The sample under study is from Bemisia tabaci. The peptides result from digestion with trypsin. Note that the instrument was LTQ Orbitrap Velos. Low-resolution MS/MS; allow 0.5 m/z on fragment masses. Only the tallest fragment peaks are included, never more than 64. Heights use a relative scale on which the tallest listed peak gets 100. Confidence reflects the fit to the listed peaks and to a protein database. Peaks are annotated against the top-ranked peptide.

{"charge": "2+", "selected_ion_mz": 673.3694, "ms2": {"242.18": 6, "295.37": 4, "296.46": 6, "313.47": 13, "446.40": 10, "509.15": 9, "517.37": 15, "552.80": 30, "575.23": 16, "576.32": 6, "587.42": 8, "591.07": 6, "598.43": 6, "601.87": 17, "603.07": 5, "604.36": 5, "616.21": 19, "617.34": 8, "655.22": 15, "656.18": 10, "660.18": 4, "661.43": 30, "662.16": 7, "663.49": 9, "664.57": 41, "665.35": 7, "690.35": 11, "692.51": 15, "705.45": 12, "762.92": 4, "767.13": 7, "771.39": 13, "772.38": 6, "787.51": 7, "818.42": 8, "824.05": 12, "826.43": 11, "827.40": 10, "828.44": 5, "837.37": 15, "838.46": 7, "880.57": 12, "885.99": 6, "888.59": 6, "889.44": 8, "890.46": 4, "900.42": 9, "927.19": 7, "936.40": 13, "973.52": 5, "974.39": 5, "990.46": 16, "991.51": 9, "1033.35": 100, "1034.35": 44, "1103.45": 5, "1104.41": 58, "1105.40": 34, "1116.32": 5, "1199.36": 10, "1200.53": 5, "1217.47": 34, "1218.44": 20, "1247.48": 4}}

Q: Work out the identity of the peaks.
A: b2 242.18 | y4 446.40 | b5 509.15 | y9(2+) 517.37 | y10(2+) 552.80 | y5 575.23 | y5 13C 576.32 | precursor-H2O(2+) 664.57 | y6 690.35 | b7 771.39 | b7 13C 772.38 | y7 837.37 | y7 13C 838.46 | b8 900.42 | y8 936.40 | y9 1033.35 | y9 13C 1034.35 | y10 1104.41 | y10 13C 1105.40 | y11 1217.47 | y11 13C 1218.44

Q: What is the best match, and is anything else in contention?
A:
1. KLAPVFDELGEK	0.99